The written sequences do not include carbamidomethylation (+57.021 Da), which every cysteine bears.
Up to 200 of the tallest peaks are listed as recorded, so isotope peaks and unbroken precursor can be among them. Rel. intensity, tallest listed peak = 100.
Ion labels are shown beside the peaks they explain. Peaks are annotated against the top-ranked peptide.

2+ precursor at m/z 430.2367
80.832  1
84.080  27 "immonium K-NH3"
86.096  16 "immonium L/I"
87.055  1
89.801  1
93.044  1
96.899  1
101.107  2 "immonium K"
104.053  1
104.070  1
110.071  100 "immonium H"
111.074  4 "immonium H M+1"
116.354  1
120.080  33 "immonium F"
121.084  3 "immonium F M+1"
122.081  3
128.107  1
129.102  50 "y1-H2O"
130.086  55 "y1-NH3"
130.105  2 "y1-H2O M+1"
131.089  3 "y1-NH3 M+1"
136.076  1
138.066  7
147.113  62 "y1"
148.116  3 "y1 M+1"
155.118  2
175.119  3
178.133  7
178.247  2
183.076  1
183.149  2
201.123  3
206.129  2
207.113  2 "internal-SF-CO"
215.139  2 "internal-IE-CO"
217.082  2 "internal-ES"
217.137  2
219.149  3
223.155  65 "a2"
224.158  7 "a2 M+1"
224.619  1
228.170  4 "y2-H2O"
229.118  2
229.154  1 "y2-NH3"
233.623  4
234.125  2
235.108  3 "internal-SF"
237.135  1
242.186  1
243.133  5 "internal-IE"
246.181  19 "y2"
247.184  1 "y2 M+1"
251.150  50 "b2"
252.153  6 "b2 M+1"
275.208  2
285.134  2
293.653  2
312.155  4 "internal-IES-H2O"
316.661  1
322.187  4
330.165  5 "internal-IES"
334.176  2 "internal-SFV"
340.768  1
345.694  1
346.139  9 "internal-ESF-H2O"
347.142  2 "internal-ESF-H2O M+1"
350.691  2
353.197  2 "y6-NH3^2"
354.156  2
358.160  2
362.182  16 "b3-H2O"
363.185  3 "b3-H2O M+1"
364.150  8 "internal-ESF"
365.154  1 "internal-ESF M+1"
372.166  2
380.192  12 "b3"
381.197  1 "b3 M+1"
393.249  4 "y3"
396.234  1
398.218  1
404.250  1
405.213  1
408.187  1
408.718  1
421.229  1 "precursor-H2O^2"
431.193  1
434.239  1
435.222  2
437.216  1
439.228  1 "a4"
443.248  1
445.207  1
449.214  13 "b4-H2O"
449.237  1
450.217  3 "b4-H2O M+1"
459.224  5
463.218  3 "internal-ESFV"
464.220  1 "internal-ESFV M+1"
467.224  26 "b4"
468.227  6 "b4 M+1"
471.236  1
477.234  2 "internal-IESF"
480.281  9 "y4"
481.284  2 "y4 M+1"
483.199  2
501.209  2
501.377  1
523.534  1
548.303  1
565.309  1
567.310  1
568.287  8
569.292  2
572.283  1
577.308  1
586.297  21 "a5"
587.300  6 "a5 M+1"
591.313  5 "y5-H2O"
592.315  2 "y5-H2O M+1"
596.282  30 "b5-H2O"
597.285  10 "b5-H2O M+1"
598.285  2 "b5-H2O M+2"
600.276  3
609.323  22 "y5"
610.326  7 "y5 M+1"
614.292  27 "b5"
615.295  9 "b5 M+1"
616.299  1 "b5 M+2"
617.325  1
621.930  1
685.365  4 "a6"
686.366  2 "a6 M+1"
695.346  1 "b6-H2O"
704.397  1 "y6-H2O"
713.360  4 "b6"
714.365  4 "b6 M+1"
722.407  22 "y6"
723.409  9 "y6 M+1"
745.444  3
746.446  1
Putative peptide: HIESFVK
ID confidence: 99%
Theoretical neutral mass: 858.4600 Da | Precursor error: -1.3 ppm | Intensity explained: 87% | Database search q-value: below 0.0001

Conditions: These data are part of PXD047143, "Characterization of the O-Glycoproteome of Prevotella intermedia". Sample origin: Prevotella intermedia ATCC 25611 = DSM 20706. Conditions of this sample: strain: ATCC 25611. Digestion of the proteins employed trypsin. Instrument = Orbitrap Fusion Lumos.